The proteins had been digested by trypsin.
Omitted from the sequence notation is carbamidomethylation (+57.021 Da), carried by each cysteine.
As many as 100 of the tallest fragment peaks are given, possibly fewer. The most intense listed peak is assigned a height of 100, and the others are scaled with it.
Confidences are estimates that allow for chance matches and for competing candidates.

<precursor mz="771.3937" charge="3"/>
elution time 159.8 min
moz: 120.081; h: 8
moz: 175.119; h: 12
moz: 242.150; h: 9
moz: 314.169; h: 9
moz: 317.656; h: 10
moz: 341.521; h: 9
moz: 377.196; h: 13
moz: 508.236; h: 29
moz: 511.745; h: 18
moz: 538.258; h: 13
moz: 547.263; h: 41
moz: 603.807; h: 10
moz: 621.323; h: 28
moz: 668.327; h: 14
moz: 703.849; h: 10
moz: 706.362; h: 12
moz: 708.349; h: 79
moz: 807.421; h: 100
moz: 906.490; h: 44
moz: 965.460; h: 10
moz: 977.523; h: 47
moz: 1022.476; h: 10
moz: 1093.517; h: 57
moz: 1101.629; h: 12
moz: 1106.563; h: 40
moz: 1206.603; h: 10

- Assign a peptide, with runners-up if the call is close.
  GQIGHCLGAAGAIEAVVSLMAMR, near certain, 99%

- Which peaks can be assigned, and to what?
  175.119 [y1]; 377.196 [y3]; 508.236 [y4]; 621.323 [y5]; 708.349 [y6]; 807.421 [y7]; 906.490 [y8]; 977.523 [y9]; 1106.563 [y10]; 965.460 [b10]; 1022.476 [b11]; 511.745 [b11++]; 1093.517 [b12]; 547.263 [b12++]; 1206.603 [b13]; 603.807 [b13++]; 668.327 [b14++]; 703.849 [b15++]; 538.258 [b12-H2O++]; 242.150 [internal-QI]; 314.169 [internal-AIE]

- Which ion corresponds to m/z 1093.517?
  That peak, m/z 1093.517, is b12: the first 12 residues (GQIGHCLGAAGA), charge 1+.

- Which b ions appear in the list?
  b10, b11, b12, b13, b14 and b15.